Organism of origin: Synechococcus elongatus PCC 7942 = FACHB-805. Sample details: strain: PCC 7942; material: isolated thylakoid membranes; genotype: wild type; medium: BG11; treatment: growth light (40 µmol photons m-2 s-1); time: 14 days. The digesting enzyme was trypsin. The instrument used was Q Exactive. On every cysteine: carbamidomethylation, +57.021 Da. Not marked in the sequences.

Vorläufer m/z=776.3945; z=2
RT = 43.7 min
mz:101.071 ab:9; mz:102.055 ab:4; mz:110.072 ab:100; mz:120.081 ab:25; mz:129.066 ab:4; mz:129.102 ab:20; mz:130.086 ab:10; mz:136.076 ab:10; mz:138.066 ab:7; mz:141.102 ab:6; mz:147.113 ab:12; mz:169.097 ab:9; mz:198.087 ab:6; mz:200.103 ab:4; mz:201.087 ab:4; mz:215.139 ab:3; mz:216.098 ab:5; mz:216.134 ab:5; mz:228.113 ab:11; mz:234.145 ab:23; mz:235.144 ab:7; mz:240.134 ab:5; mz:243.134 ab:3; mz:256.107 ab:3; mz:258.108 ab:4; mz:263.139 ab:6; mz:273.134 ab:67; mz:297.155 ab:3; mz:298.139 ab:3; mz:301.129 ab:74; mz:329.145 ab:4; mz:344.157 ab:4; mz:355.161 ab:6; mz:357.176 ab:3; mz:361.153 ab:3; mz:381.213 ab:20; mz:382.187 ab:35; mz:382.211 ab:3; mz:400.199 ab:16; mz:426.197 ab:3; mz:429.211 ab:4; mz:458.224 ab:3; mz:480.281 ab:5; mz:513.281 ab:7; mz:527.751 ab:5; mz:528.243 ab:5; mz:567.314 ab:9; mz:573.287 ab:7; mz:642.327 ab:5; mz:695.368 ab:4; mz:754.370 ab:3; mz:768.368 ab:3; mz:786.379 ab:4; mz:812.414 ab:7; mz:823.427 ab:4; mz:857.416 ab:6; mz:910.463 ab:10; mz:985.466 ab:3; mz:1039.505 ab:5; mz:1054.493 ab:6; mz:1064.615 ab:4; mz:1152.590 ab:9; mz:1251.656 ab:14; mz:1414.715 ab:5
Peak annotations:
147.113	y1 +K
234.145	y2 +S
381.213	y3 +F
480.281	y4 +V
567.314	y5 +S
695.368	y6 +Q
823.427	y8 +GA
910.463	y9 +S
1039.505	y10 +E
1152.590	y11 +L
1251.656	y12 +V
1414.715	y13 +Y
301.129	b2 +HY
400.199	b3 +V
513.281	b4 +L
642.327	b5 +E
786.379	b7 +SG
857.416	b8 +A
429.211	b8 2+
985.466	b9 +Q
129.102	y1-H2O
130.086	y1-NH3
216.134	y2-H2O
382.187	b3-H2O
768.368	b7-H2O
1054.493	b10-H2O
527.751	b10-H2O 2+
528.243	b10-NH3 2+
273.134	a2
129.066	int. GA
198.087	int. QS-H2O
200.103	int. AQ
215.139	int. LE-CO
216.098	int. QS
235.144	int. YV-CO
243.134	int. LE
263.139	int. YV
344.157	int. SGAQ
101.071	Imm-Q
102.055	Imm-E
110.072	Imm-H
120.081	Imm-F
136.076	Imm-Y
Match: HYVLESGAQSVFSK
Estimated probability: 99%
Modifications: none
Precursor mass error: +1.0 ppm
Share of listed intensity explained: 85%
Bond coverage: 13 of 13
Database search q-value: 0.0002
Neutral mass: 1550.774 Da